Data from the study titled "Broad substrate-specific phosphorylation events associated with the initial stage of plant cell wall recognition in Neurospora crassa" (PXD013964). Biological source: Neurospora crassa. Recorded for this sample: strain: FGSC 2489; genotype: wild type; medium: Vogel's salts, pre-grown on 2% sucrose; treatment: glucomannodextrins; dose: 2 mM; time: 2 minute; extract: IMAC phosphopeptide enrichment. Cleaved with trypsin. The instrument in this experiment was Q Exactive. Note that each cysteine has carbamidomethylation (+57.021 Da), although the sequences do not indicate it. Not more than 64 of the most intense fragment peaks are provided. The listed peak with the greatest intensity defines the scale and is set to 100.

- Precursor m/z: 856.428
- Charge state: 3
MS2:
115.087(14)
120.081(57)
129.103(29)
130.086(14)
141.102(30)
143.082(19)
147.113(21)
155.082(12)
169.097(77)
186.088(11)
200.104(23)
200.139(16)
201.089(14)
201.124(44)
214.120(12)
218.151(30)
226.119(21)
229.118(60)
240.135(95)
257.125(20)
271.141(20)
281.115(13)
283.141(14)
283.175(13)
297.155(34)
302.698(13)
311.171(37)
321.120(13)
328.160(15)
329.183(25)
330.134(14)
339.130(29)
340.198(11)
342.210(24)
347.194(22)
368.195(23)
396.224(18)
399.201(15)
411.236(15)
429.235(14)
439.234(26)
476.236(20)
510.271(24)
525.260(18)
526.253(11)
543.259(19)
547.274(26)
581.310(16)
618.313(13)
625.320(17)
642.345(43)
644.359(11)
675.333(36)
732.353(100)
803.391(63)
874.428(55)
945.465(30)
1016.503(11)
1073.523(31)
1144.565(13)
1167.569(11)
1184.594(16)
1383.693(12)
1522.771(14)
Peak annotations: 147.113 = y1 +K | 218.151 = y2 +A | 347.194 = y3 +E | 476.236 = y4 +E | 547.274 = y5 +A | 618.313 = y6 +A | 675.333 = y7 +G | 732.353 = y8 +G | 803.391 = y9 +A | 874.428 = y10 +A | 945.465 = y11 +A | 1016.503 = y12 +A | 1073.523 = y13 +G | 1144.565 = y14 +A | 1383.693 = y17 +PAA | 229.118 = b2 +DL | 429.235 = b4 +LS | 642.345 = b6 +NV | 1184.594 = b14 | 129.103 = y1-H2O | 130.086 = y1-NH3 | 200.139 = y2-H2O | 329.183 = y3-H2O | 526.253 = b5-NH3 | 625.320 = b6-NH3 | 1167.569 = b14-NH3 | 201.124 = a2 | 115.087 = AA-CO internal | 141.102 = AP-CO internal | 143.082 = AA internal | 169.097 = AP internal | 186.088 = GGA internal | 200.104 = GAA internal | 201.089 = AE internal | 214.120 = NV internal | 240.135 = AAP internal | 257.125 = GGAA internal | 271.141 = NVG internal | 311.171 = AAAP internal | 368.195 = PAAAG internal | 439.234 = PAAAGA internal
Ranked matches:
* DLLSNVGSGGAAAAPAAAGAAAAGGAAEEAK [almost certain]
PTMs: none
Monoisotopic mass: 2566.2623 Da
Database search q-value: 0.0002
Protein: Large ribosomal subunit protein P1 (NCU08960, Q7S796)
Neutral mass: 2566.262 Da